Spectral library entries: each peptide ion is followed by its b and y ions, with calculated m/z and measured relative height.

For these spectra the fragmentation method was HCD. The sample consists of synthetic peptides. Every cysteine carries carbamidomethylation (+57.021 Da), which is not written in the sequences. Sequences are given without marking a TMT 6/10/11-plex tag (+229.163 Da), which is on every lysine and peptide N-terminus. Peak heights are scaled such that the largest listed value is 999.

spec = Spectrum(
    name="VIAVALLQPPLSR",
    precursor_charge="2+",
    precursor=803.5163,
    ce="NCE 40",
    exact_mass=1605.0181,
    data={175.1190: (280, "y1"), 262.1510: (60, "y2"), 329.2386: (999, "b1"), 375.2350: (20, "y3"), 442.3227: (559, "b2"), 472.2878: (70, "y4"), 513.3598: (679, "b3"), 569.3406: (609, "y5"), 612.4282: (440, "b4"), 683.4653: (709, "b5"), 697.3992: (100, "y6"), 796.5494: (450, "b6"), 810.4832: (120, "y7"), 909.6335: (140, "b7"), 923.5673: (120, "y8"), 994.6044: (260, "y9"), 1037.6920: (50, "b8"), 1093.6729: (180, "y10"), 1164.7100: (330, "y11"), 1277.7939: (350, "y12")}
)

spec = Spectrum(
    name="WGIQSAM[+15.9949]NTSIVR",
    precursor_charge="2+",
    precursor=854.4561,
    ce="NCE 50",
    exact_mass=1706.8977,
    data={175.1190: (999, "y1"), 274.1874: (150, "y2"), 387.2714: (150, "y3"), 416.2495: (490, "b1"), 473.2710: (949, "b2"), 474.3035: (360, "y4"), 575.3511: (60, "y5"), 586.3550: (669, "b3"), 689.3940: (100, "y6"), 714.4136: (420, "b4"), 801.4457: (250, "b5"), 872.4828: (110, "b6")}
)

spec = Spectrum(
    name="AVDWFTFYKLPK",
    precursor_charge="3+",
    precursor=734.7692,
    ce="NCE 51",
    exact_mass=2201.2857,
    data={301.2073: (450, "b1"), 376.2757: (200, "y1"), 400.2757: (200, "b2"), 472.3389: (10, "y4^2"), 473.3285: (450, "y2"), 515.3027: (999, "b3"), 586.4125: (50, "y3"), 701.3820: (210, "b4"), 848.4504: (110, "b5"), 949.4981: (60, "b6"), 1096.5665: (20, "b7"), 1259.6299: (10, "b8")}
)

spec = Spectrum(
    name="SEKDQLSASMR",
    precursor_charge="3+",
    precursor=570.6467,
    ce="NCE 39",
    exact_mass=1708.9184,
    data={175.1190: (999, "y1"), 317.2022: (80, "b1"), 446.2448: (160, "b2"), 459.7685: (879, "b4^2"), 523.7978: (380, "b5^2"), 551.2606: (150, "y5"), 580.3398: (250, "b6^2"), 623.8558: (230, "b7^2"), 659.3744: (260, "b8^2"), 702.8904: (320, "b9^2"), 768.4106: (320, "b10^2"), 792.4033: (480, "y7")}
)

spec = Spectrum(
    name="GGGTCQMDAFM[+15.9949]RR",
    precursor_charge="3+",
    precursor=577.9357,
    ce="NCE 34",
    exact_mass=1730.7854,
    data={166.1137: (85, "y2^2"), 175.1190: (439, "y1"), 287.1917: (37, "b1"), 313.1656: (24, "y4^2"), 331.2201: (37, "y2"), 344.2131: (12, "b2"), 348.6841: (999, "y5^2"), 401.2346: (97, "b3"), 406.1976: (24, "y6^2"), 502.2823: (512, "b4"), 535.7471: (12, "y8^2"), 662.3129: (305, "b5"), 696.3610: (49, "y5"), 779.3441: (85, "b12^2"), 790.3715: (341, "b6"), 811.3879: (24, "y6"), 921.4120: (49, "b7"), 1036.4390: (439, "b8"), 1107.4761: (24, "b9")}
)

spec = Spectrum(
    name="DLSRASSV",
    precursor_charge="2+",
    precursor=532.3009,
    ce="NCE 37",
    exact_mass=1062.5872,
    data={118.0863: (240, "y1"), 205.1183: (679, "y2"), 292.1503: (160, "y3"), 345.1971: (719, "b1"), 351.2108: (959, "b4^2"), 386.7294: (120, "b5^2"), 430.2454: (320, "b6^2"), 458.2812: (360, "b2"), 473.7614: (639, "b7^2"), 545.3132: (360, "b3"), 606.3206: (200, "y6"), 719.4046: (999, "y7")}
)